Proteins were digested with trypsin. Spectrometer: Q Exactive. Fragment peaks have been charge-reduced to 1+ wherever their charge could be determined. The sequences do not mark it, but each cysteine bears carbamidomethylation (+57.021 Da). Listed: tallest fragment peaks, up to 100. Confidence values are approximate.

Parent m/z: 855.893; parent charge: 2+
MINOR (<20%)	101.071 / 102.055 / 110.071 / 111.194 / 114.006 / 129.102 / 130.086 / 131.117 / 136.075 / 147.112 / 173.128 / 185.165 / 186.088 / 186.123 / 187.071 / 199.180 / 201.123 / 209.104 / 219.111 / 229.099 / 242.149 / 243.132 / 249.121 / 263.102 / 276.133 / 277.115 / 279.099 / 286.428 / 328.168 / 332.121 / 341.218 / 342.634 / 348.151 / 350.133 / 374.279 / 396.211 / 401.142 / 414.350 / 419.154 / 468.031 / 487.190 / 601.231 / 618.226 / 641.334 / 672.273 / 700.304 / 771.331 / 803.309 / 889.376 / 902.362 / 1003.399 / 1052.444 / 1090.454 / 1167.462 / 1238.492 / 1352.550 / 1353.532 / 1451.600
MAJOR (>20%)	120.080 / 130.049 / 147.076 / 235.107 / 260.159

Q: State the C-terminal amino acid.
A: Q (glutamine).

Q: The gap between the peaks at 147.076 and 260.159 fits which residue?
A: For a gap of 113.083, the match is leucine or isoleucine (L/I), with residue mass 113.084.

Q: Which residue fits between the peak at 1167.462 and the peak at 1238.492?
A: gap=71.030; residue=alanine (A); residue mass=71.037

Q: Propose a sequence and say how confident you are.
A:
* DFSSIMAHYDANVLQ	0.99

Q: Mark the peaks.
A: immonium Q (101.071); immonium H (110.071); immonium F (120.080); y1-17 (130.049); immonium Y (136.075); y1 (147.076); int(SI-28) (173.128); int(AN) (186.088); int(DA) (187.071); int(SI) (201.123); int(AH) (209.104); a2 (235.107); y2-18 (242.149); y2-17 (243.132); y2 (260.159); b2 (263.102); b3-18 (332.121); y3-18 (341.218); b3 (350.133); b4-18 (419.154); int(AHYD) (487.190); b8 (889.376); b9 (1052.444); b10 (1167.462); b11 (1238.492); b12 (1352.550); b13 (1451.600)

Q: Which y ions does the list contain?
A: y1 and y2.